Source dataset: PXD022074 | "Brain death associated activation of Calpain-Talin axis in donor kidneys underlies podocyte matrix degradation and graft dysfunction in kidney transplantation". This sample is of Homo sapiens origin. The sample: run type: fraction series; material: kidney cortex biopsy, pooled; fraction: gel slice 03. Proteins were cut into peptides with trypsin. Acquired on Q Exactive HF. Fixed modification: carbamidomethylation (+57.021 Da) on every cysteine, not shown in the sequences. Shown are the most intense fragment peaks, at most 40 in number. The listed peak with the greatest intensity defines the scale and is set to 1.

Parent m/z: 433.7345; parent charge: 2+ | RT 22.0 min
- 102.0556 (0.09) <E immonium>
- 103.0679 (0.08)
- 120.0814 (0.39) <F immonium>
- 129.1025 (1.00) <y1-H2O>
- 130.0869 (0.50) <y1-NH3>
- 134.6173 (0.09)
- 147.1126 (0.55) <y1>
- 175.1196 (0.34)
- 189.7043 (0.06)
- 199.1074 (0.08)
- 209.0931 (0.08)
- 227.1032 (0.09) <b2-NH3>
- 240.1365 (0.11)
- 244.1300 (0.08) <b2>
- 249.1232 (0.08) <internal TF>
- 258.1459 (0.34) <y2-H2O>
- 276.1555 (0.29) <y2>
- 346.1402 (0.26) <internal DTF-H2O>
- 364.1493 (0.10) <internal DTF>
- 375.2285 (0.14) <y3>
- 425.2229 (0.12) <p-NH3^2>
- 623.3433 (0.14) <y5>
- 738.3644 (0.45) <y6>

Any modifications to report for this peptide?
No, none.

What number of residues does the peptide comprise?
Length: 7 residues.

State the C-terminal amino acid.
The residue is lysine (K).

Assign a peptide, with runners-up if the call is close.
KDTFVEK
Confidence: near certain, 99%